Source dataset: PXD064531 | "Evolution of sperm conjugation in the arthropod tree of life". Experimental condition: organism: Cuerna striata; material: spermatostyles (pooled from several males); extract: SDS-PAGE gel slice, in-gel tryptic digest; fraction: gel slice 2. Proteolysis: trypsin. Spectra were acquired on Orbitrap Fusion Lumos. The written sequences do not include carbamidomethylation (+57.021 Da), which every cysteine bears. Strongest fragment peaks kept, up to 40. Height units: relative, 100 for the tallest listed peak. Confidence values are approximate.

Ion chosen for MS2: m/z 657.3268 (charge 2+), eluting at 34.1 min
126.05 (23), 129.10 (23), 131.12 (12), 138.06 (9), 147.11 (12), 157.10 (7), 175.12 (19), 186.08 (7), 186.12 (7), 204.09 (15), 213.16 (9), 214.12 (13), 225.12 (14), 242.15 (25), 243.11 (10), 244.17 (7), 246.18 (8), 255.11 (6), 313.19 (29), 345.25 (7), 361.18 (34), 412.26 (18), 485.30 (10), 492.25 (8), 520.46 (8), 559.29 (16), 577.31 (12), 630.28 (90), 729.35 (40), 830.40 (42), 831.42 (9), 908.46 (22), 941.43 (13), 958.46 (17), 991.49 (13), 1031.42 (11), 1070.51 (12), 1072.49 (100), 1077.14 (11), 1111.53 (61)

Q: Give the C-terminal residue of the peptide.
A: Arginine, R.

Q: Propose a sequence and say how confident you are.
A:
- LQNQTVGPN(deam)GER 0.98

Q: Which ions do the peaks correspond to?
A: 129.10 int VG-28 | 157.10 int VG | 175.12 y1 | 225.12 b2-17 | 242.15 b2 | 243.11 int QN | 361.18 y3 | 630.28 y6 | 729.35 y7 | 830.40 y8 | 941.43 y9-17 | 958.46 y9 | 1072.49 y10